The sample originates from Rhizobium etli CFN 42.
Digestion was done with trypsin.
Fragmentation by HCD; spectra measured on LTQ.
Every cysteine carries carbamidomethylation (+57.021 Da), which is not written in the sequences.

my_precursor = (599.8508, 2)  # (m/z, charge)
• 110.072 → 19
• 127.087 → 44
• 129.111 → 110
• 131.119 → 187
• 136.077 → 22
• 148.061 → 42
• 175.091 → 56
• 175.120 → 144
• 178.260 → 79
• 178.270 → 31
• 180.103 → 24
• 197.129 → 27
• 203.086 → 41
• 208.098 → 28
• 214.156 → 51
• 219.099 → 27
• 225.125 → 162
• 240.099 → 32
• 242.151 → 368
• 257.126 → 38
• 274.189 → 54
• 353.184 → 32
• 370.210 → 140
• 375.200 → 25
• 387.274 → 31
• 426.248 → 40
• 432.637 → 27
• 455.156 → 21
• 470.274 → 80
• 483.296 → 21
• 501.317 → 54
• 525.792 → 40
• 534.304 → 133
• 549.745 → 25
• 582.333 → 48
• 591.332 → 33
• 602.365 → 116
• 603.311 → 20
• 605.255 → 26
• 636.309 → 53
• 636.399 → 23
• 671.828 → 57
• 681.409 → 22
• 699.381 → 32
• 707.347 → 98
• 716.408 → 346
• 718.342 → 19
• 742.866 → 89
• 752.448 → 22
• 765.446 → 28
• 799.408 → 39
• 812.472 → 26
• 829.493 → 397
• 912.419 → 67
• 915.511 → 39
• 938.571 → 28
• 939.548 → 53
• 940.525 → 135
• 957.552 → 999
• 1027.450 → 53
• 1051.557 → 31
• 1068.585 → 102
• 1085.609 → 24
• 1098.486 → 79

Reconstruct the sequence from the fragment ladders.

Precursor (2+) at m/z 599.8508: neutral mass 1197.687 Da.

y ions, from the C-terminus, starting at water plus a proton (19.018):
y1 175.120: +156.102 = R
y2 274.189: +99.069 = V
y3 387.274: +113.085 = L/I
y4 501.317: +114.043 = N
y5 602.365: +101.048 = T
y6 716.408: +114.043 = N
y7 829.493: +113.085 = L/I
y8 957.552: +128.059 = Q
y9 1085.609: +128.057 = Q
Mass difference, last y ion to MH+: 113.09 = L/I

b ladder, starting at 1.007 for a proton, read from the N-terminus:
b2 242.151: +241.144 = possibly L/I + Q
b3 370.210: +128.059 = Q
b4 483.296: +113.086 = L/I

It matches LQQLNTNLVR, which is 1197.683 Da by calculation. These steps cannot tell L from I.

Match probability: 0.99
Peak labels: y1 at 175.12, y2 at 274.19, y3 at 387.27, y4 at 501.32, y5 at 602.37, y6 at 716.41, y7 at 829.49, y8 at 957.55, y9 at 1085.61, b2 at 242.15, b3 at 370.21, b4 at 483.30, y6-NH3 at 699.38, y7-NH3 at 812.47, y8-H2O at 939.55, y8-NH3 at 940.53, y8-H2O^2 at 470.27, y9-NH3 at 1068.59, y9-H2O^2 at 534.30, b2-NH3 at 225.13, b3-NH3 at 353.18, a2 at 214.16, internal QQ at 257.13